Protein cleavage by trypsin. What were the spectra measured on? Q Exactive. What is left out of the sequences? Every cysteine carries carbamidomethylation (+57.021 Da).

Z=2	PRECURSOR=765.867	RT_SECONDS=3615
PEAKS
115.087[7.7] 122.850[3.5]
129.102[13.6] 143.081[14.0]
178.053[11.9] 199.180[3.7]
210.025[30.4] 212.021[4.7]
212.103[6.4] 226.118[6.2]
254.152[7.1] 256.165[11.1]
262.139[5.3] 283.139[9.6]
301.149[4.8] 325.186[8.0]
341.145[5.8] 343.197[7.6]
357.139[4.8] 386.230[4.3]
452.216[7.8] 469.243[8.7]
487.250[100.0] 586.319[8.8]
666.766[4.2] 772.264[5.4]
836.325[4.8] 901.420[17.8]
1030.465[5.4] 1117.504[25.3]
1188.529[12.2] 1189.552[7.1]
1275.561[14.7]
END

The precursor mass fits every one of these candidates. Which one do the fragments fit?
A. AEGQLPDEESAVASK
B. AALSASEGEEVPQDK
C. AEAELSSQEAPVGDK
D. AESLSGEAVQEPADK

(B)

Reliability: almost certain, 99%
Assigned peaks: 115.09 is a2, 129.10 is y1-H2O, 143.08 is b2, 226.12 is PQ internal, 256.17 is b3, 262.14 is y2, 325.19 is b4-H2O, 341.15 is PQD internal, 343.20 is b4, 469.24 is y4-H2O, 487.25 is y4, 586.32 is y5, 901.42 is y8, 1030.47 is y9, 1117.50 is y10, 1188.53 is y11, 1275.56 is y12